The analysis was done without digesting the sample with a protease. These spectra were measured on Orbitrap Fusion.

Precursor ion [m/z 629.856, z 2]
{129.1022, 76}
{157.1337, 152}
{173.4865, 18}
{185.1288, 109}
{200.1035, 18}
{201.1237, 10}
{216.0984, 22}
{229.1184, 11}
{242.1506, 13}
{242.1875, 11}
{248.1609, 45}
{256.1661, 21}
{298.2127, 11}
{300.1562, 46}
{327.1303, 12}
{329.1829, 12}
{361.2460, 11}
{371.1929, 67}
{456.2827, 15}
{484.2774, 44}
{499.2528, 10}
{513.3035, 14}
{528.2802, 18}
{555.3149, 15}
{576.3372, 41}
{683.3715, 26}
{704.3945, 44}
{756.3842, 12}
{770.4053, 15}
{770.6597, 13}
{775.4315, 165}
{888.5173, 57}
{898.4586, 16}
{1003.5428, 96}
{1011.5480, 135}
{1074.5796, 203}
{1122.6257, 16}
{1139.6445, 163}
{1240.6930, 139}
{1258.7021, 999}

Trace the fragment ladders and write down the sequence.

The precursor ion at m/z 629.856 carries charge 2+, so its neutral mass is 1257.697 Da.

With water plus a proton (19.018) as the starting point, the y ladder from the C-terminus reads:
y2 248.1609: +229.1431 = a gap, perhaps K + T
y3 361.2460: +113.0851 = L/I
y5 576.3372: +215.0912 = a gap, perhaps N + T, or Q + S
y6 704.3945: +128.0573 = Q
y7 775.4315: +71.0370 = A
y8 888.5173: +113.0858 = L/I
y9 1003.5428: +115.0255 = D
y10 1074.5796: +71.0368 = A
The gap from the last y ion to the whole peptide (MH+) is 184.13, which corresponds to a gap, perhaps A + L/I

b ions in order from the N-terminus, measured from a proton (1.007):
b2 185.1288: +184.1215 = a gap, perhaps A + L/I
b3 256.1661: +71.0373 = A
b4 371.1929: +115.0268 = D
b5 484.2774: +113.0845 = L/I
b6 555.3149: +71.0375 = A
b7 683.3715: +128.0566 = Q
b8 770.4053: +87.0338 = S
b9 898.4586: +128.0533 = Q
b10 1011.5480: +113.0894 = L/I
b11 1139.6445: +128.0965 = K
What remains between the final b ion and the whole peptide (MH+, less water)? 101.05 = T

Result: [gap 184.1215]ADLAQSQLKT, incomplete where a mass is shown. Read L as L or I.

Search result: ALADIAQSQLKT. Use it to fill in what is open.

The gap of 184.1215 is AL, calculated 184.121.
Total: 1257.693 Da calculated, 1257.697 Da from the precursor.

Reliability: confident, 99%
Ions assigned:
m/z 157.1337: a2
m/z 185.1288: b2
m/z 200.1035: AQ internal
m/z 201.1237: DI-CO internal
m/z 216.0984: QS internal
m/z 229.1184: DI internal
m/z 242.1506: QL internal
m/z 242.1875: LK internal
m/z 248.1609: y2
m/z 256.1661: b3
m/z 300.1562: LAD internal
m/z 329.1829: SQL internal
m/z 361.2460: y3
m/z 371.1929: b4
m/z 456.2827: a5
m/z 484.2774: b5
m/z 555.3149: b6
m/z 576.3372: y5
m/z 683.3715: b7
m/z 704.3945: y6
m/z 770.4053: b8
m/z 775.4315: y7
m/z 888.5173: y8
m/z 898.4586: b9
m/z 1003.5428: y9
m/z 1011.5480: b10
m/z 1074.5796: y10
m/z 1122.6257: b11-NH3
m/z 1139.6445: b11
m/z 1258.7021: parent